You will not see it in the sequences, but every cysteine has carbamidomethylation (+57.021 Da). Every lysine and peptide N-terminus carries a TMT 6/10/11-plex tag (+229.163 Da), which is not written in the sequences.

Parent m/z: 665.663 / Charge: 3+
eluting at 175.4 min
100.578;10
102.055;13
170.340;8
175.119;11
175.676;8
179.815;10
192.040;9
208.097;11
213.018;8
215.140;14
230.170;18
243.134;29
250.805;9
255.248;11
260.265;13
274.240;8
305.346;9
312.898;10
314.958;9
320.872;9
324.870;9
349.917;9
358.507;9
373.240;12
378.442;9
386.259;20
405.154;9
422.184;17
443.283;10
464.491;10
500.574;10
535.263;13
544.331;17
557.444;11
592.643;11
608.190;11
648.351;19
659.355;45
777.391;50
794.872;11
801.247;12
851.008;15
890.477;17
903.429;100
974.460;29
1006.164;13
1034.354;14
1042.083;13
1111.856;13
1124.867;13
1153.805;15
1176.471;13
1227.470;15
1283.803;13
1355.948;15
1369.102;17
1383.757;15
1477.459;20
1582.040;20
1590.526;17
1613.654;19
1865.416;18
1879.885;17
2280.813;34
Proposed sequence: GVGTDEDAMIEILCSR (confident)
Monoisotopic mass: 1993.9652 Da; Intensity explained: 38%; Backbone bonds with an ion: 12 of 15; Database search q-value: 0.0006; Residues the ladder does not order: G1-V2, E6-D7, C14-S15
Matched peaks: 102.055 is Imm-E, 175.119 is y1, 230.170 is intact tag, 386.259 is b2, 405.154 is y3-NH3, 422.184 is y3, 443.283 is b3, 535.263 is y4, 544.331 is b4, 648.351 is y5, 659.355 is b5, 777.391 is y6, 890.477 is y7, 903.429 is b7, 974.460 is b8

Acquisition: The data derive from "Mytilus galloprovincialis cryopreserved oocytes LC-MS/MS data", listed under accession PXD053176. The sample was obtained from Mytilus galloprovincialis. Proteins were cut into peptides with trypsin. Data were collected on LTQ Orbitrap Elite.